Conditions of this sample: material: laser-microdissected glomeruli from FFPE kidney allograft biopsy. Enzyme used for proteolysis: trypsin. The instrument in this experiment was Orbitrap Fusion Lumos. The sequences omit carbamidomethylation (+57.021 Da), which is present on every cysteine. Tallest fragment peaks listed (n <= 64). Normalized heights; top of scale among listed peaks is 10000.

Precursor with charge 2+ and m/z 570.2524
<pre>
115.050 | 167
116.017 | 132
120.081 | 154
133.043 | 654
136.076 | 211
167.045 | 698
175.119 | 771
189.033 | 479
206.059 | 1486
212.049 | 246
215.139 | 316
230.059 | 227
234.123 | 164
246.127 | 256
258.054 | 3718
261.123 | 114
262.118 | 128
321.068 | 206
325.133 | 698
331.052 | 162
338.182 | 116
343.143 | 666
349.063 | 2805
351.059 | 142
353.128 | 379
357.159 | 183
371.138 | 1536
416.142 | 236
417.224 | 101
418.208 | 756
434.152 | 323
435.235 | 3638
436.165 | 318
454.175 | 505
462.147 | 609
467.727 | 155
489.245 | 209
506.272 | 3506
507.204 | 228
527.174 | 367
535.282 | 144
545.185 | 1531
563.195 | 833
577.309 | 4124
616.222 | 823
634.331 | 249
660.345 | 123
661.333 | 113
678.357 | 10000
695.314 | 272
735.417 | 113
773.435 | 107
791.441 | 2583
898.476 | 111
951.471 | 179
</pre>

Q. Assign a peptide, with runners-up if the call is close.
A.
1. (+27.99)-CCITAAPYR: 90%

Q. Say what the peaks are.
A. 133.043 [immonium C(cam)] | 136.076 [immonium Y] | 175.119 [y1] | 189.033 [b1] | 215.139 [internal IT] | 261.123 [internal PY] | 321.068 [a2] | 331.052 [b2-18] | 338.182 [y2] | 349.063 [b2] | 417.224 [y3-18] | 418.208 [y3-17] | 434.152 [a3] | 435.235 [y3] | 462.147 [b3] | 467.727 [y8-17^2+] | 489.245 [y4-17] | 506.272 [y4] | 545.185 [b4-18] | 563.195 [b4] | 577.309 [y5] | 616.222 [b5-18] | 660.345 [y6-18] | 661.333 [y6-17] | 678.357 [y6] | 773.435 [y7-18] | 791.441 [y7] | 951.471 [y8]

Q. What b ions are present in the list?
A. b1, b2, b3 and b4.